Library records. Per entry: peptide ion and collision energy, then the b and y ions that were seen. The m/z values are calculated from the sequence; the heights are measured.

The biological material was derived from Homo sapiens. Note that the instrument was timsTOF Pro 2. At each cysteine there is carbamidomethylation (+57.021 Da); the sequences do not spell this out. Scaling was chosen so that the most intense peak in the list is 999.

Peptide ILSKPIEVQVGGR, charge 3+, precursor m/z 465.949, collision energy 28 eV
289.162 581 (y3); 388.230 999 (y4); 442.302 626 (b4); 615.357 194 (y6); 744.400 581 (y7); 954.537 462 (y9)

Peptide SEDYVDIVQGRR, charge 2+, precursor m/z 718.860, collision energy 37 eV
332.109 618 (b3); 495.172 182 (b4); 516.300 490 (y4); 615.369 200 (y5); 709.268 381 (b6); 822.352 182 (b7)
843.480 545 (y7); 921.420 690 (b8); 942.548 726 (y8); 1105.611 200 (y9); 1262.601 999 (b11)

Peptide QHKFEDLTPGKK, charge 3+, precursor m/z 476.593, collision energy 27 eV
275.208 591 (y2); 332.229 999 (y3); 393.182 449 (b6²⁺); 394.220 754 (b3); 429.282 754 (y4); 530.330 816 (y5)
541.288 224 (b4); 581.827 816 (y10²⁺); 643.414 591 (y6); 758.441 897 (y7); 785.358 224 (b6); 1034.552 897 (y9)

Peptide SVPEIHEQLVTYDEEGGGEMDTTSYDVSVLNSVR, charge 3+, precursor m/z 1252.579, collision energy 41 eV
475.262 481 (y4); 588.346 999 (y5); 687.415 740 (y6); 774.447 703 (y7); 873.515 462 (y8); 988.542 518 (y9)
993.957 666 (y19²⁺); 1033.531 240 (b9); 1035.469 259 (b19²⁺); 1151.605 185 (y10); 1158.502 962 (b21²⁺); 1209.026 462 (b22²⁺)
1303.066 518 (b24²⁺); 1511.738 426 (b13); 1640.780 185 (b14)

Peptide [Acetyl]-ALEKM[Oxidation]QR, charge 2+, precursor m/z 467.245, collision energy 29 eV
303.178 557 (y2); 356.182 389 (b3); 578.308 999 (y4); 707.350 811 (y5); 820.435 235 (y6)

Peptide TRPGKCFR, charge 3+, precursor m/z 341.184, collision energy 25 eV
258.156 546 (b2); 322.187 779 (y2); 355.209 418 (b3); 412.230 430 (b4); 482.218 534 (y3); 540.325 476 (b5)
610.313 627 (y4); 667.334 999 (y5); 764.387 418 (y6)

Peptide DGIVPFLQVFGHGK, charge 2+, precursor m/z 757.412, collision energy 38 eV
286.140 708 (b3); 545.283 367 (y5); 629.329 291 (b6); 644.352 999 (y6); 772.410 341 (y7); 885.494 126 (y8)
969.540 152 (b9); 1032.562 126 (y9); 1129.615 367 (y10)

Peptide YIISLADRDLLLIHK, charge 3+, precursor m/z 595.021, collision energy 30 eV
277.155 379 (b2); 284.172 462 (y2); 390.239 407 (b3); 397.256 407 (y3); 524.277 92 (b9²⁺); 580.819 407 (b10²⁺)
597.354 999 (y10²⁺); 653.896 92 (y11²⁺); 697.412 518 (y12²⁺); 736.508 527 (y6); 753.954 851 (y13²⁺); 1047.547 194 (b9)
1193.700 92 (y10)

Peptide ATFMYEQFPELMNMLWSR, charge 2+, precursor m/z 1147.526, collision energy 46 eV
262.151 999 (y2); 451.201 234 (b4); 614.264 510 (b5); 692.355 978 (y5); 743.307 935 (b6); 806.398 914 (y6)
871.365 468 (b7); 937.438 213 (y7); 1018.434 213 (b8); 1276.618 744 (y10); 1423.686 213 (y11); 1680.787 213 (y13)

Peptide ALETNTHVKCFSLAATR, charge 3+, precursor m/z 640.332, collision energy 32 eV
276.167 236 (y2); 415.219 247 (b4); 531.325 135 (y5); 618.357 314 (y6); 695.867 135 (y12²⁺); 752.888 999 (y13²⁺)
803.412 236 (y14²⁺); 867.933 550 (y15²⁺); 925.456 258 (y8); 1053.551 719 (y9); 1152.619 146 (y10)

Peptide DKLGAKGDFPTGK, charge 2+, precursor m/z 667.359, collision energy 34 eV
244.129 470 (b2); 305.182 681 (y3); 357.213 411 (b3); 402.235 893 (y4); 485.272 388 (b5); 549.303 999 (y5)
613.367 118 (b6); 664.330 270 (y6); 670.388 588 (b7); 721.352 141 (y7); 785.415 317 (b8); 849.446 282 (y8)
932.484 259 (b9); 977.505 858 (y10); 1029.536 118 (b10); 1090.589 517 (y11); 1130.584 141 (b11); 1187.605 141 (b12)

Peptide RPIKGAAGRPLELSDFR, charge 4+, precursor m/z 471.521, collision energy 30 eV
248.174 389 (b4²⁺); 254.161 76 (b2); 319.169 412 (y5²⁺); 322.187 999 (y2); 367.245 488 (b3); 437.214 420 (y3)
454.283 435 (b9²⁺); 488.759 175 (y8²⁺); 495.340 76 (b4); 524.246 503 (y4); 552.362 84 (b5); 559.351 92 (b11²⁺)
595.320 359 (y10²⁺); 623.399 76 (b6); 623.873 290 (b12²⁺); 630.838 359 (y11²⁺); 637.330 76 (y5); 666.357 229 (y12²⁺)
694.868 359 (y13²⁺); 766.373 236 (y6); 781.444 76 (b15²⁺); 879.457 160 (y7); 976.510 191 (y8)

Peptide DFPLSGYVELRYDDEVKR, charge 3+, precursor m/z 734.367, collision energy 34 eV
303.214 143 (y2); 402.282 389 (y3); 473.239 324 (b4); 531.325 714 (y4); 597.317 584 (y9²⁺); 661.839 999 (y10²⁺)
792.904 363 (y12²⁺); 821.415 337 (y13²⁺); 864.931 973 (y14²⁺); 921.473 779 (y15²⁺); 970.000 649 (y16²⁺); 1043.534 545 (y17²⁺)
1277.652 156 (b11)